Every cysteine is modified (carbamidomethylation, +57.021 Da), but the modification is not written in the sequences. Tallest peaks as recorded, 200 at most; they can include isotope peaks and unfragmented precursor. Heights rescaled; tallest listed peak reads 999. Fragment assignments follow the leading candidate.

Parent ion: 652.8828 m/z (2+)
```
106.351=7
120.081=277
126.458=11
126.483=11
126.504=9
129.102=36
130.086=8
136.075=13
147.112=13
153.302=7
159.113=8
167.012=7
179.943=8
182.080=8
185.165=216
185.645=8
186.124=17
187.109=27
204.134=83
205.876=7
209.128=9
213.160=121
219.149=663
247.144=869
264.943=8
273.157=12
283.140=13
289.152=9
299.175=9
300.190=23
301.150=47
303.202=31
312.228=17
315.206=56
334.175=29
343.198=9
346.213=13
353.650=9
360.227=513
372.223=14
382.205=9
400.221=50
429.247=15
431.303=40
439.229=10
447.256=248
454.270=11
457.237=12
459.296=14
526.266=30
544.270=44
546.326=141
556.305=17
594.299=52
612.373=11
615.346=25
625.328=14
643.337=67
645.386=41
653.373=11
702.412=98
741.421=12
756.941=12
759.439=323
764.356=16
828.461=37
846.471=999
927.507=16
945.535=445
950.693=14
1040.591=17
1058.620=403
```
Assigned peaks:
m/z 120.081: F immonium
m/z 129.102: y1-H2O
m/z 130.086: y1-NH3
m/z 147.112: y1
m/z 185.165: internal VL-CO
m/z 186.124: y2-H2O
m/z 187.109: y2-NH3
m/z 204.134: y2
m/z 213.160: internal VL
m/z 219.149: a2
m/z 247.144: b2
m/z 300.190: internal LVS
m/z 301.150: internal VSGG
m/z 303.202: y3
m/z 312.228: internal VLV
m/z 343.198: y4-NH3
m/z 360.227: b3
m/z 429.247: y5-H2O
m/z 431.303: a4
m/z 447.256: y5
m/z 459.296: b4
m/z 546.326: b5
m/z 645.386: y7
m/z 702.412: y8
m/z 741.421: b8-H2O
m/z 759.439: b8
m/z 828.461: y10-H2O
m/z 846.471: y10
m/z 945.535: b10
m/z 1058.620: y12
Assignment: FVLVSGGVVSGVGK
Chance of being right: 99%
PTMs: none | Elemental formula: C60H101N15O17 | Bond coverage: 12 of 13 | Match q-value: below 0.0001 | Protein: Uncharacterized protein (SMACR_06675, A0A8S8ZP93) | Position in protein: 3-16 | Order not shown by the fragments: F1-V2

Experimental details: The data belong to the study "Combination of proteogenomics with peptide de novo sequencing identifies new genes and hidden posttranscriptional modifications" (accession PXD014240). The material is from Sordaria macrospora. Sample conditions: strain: R19027 (wild type); genotype: wild type; genome: PRJNA391581; material: mycelium; time: 7 days; medium: BMM liquid medium; method: trypsin digestion, pH 8. Proteins were subjected to digestion with trypsin.